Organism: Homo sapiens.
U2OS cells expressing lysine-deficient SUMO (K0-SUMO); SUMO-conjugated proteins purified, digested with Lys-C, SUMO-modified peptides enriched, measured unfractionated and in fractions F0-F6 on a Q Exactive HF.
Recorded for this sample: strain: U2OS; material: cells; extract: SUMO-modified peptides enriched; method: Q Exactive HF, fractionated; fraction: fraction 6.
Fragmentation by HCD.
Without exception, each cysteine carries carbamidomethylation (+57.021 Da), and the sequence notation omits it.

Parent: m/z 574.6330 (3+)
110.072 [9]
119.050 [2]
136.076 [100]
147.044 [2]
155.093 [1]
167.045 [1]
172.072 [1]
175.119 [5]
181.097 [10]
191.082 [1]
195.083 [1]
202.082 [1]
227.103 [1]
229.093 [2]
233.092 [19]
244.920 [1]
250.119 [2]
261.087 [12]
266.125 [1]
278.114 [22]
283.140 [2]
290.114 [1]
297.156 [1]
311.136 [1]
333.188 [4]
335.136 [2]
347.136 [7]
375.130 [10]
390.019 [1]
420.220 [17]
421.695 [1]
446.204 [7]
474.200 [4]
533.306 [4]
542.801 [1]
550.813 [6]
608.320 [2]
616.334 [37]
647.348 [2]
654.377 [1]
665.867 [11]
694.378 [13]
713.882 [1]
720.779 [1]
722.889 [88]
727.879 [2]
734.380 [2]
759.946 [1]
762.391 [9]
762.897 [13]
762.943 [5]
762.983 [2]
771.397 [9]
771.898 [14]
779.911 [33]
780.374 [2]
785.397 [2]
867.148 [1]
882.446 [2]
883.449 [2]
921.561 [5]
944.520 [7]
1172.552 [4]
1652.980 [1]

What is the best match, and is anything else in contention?
YNGGVMRPLSNLSASR
Match probability: 0.99
Also possible: none found

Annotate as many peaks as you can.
[(136.076, "imm(Y)"), (172.072, "internal-NG"), (175.119, "y1"), (202.082, "internal-SN"), (229.093, "internal-NGG"), (250.119, "a2"), (261.087, "b2-NH3"), (278.114, "b2"), (333.188, "y3"), (335.136, "b3"), (375.130, "b4-NH3"), (420.220, "y4"), (474.200, "b5-NH3"), (533.306, "y5"), (550.813, "y10 2+"), (616.334, "y11 2+"), (647.348, "y6"), (665.867, "y12 2+"), (694.378, "y13 2+"), (713.882, "y14-H2O 2+"), (722.889, "y14 2+"), (734.380, "y7"), (771.397, "y15-NH3 2+"), (771.898, "y15-NH3 2+ iso1"), (779.911, "y15 2+"), (944.520, "y9"), (1172.552, "b11-NH3")]

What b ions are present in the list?
b2 and b3.

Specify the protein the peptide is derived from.
Small conductance calcium-activated potassium channel protein 2 (KCNN2, Q9H2S1), residues 6 to 21.

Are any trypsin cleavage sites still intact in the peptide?
No missed cleavages.

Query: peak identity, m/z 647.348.
The ion y6 accounts for m/z 647.348: the last 6 residues (NLSASR), charge 1+.